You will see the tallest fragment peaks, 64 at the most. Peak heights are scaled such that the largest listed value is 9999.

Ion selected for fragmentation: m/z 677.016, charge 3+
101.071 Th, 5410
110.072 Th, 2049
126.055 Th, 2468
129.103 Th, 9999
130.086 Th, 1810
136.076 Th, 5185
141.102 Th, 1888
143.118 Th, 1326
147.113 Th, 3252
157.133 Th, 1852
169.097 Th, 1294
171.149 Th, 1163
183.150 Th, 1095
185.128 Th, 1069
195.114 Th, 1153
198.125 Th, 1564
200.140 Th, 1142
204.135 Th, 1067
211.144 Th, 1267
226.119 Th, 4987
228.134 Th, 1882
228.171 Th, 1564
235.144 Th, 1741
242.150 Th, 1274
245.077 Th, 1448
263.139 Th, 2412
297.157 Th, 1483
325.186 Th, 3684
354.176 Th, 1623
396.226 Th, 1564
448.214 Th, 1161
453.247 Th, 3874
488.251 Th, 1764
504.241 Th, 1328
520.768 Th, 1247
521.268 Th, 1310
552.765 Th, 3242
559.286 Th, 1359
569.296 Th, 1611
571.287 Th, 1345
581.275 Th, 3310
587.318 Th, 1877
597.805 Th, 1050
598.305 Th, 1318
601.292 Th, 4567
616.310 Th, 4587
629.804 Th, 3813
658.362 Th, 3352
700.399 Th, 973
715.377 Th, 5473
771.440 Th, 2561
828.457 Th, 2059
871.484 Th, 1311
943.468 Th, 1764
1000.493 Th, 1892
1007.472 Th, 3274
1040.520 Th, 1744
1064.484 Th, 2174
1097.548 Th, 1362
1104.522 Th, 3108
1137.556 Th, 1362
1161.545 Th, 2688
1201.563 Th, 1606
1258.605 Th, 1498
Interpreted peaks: 101.071: a_1; 129.103: y_1-18; 130.086: y_1-17; 136.076: Imm-Y; 147.113: y_1; 198.125: a_2; 226.119: b_2; 325.186: internal PQV; 354.176: b_3; 453.247: b_4; 488.251: internal PQVY; 504.241: y_8^2; 520.768: y_9-64^2; 521.268: y_9-64^2 M+1; 552.765: y_9^2; 569.296: y_10-64^2; 587.318: internal PQVYV; 598.305: b_5-18; 601.292: y_10^2; 616.310: b_5; 700.399: internal PQVYVL; 715.377: b_6; 828.457: b_7; 943.468: y_8-64; 1007.472: y_8; 1040.520: y_9-64; 1104.522: y_9; 1201.563: y_10
Possible identities:
#1 [Carbamidomethyl]-APQVYVLPPPEEEM[Oxidation]TKK | medium
Precursor neutral mass: 2028.026 Da

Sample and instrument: Protein cleavage by trypsin. Spectra were recorded on Q Exactive HF using HCD fragmentation.